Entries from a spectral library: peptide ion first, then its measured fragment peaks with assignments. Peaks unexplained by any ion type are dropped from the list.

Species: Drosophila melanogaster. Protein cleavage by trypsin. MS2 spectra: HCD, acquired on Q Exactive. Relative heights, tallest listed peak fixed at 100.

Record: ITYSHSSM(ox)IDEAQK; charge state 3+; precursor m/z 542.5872
101.071	28	Imm-Q
102.055	19	Imm-E
110.072	91	Imm-H
129.102	82	y1-18
130.086	29	y1-17
136.076	100	Imm-Y
147.113	57	y1
187.144	82	a2
215.139	31	b2
225.098	32	internal-SH
245.075	12	internal-DE
257.160	16	y2-18
258.144	22	y2-17
275.171	12	y2
346.208	20	y3
388.159	11	internal-YSH
475.251	24	y4
549.263	12	y10-64^2+
581.265	28	y10^2+
590.278	16	y5
592.781	12	y11-64^2+
624.776	10	y11^2+
703.367	14	y6
724.835	10	y13-64^2+
725.331	11	y13-64^2+ isotope
756.839	14	y13^2+
960.466	25	y9-64
1024.461	23	y9
Certainty: 0.99

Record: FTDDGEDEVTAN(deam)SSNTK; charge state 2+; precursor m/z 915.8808
120.081	90	Imm-F
129.102	31	y1-18
147.113	18	y1
221.128	46	a2
249.122	27	b2
288.082	13	internal-DDG
302.098	17	internal-DGE
346.139	20	b3-18
417.123	17	internal-DDGE
449.235	27	y4
536.269	77	y5
651.298	81	y6
722.336	44	y7
762.246	15	b7-18
823.380	100	y8
922.447	33	y9
1166.499	41	y11
Certainty: 0.99

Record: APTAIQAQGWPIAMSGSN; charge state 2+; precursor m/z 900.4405
101.071	27	Imm-Q
104.053	24	Imm-M
133.061	100	y1
145.061	28	internal-SG
159.092	80	Imm-W
169.097	17	b2
183.149	64	internal-PI-28
199.107	19	internal-PT
202.082	44	y2-18
203.066	22	y2-17
211.144	49	internal-PI
220.093	67	y2
232.093	31	internal-SGS
252.134	19	b3-18
259.103	27	y3-18
270.146	30	b3
277.114	25	y3
282.181	90	internal-PIA
313.187	17	a4
341.184	34	b4
346.136	47	y4-18
363.133	20	internal-MSGS
364.146	52	y4
383.231	27	internal-PTAI
413.222	21	internal-PIAM
426.274	18	a5
454.267	36	b5
477.173	16	y5-18
495.186	34	y5
500.254	15	internal-PIAMS
511.288	27	internal-PTAIQ
566.220	27	y6
582.323	44	b6
653.361	28	b7
776.360	57	y8
781.421	32	b8
838.442	37	b9
1007.499	20	b10-17
1024.521	80	b10
Certainty: 0.99

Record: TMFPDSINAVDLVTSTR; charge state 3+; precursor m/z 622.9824
120.081	58	Imm-F
158.091	13	y1-17
175.119	23	y1
205.100	56	a2
233.095	51	b2
259.141	8	y2-17
282.109	15	internal-PDS-18
300.119	20	internal-PDS
363.198	17	y3
380.160	9	b3
464.247	81	y4
527.242	11	internal-PDSIN
563.315	69	y5
598.282	14	internal-PDSINA
676.398	44	y6
679.274	9	b6
791.425	100	y7
872.485	14	y8-18
890.498	22	y8
1075.577	14	y10
Certainty: 0.99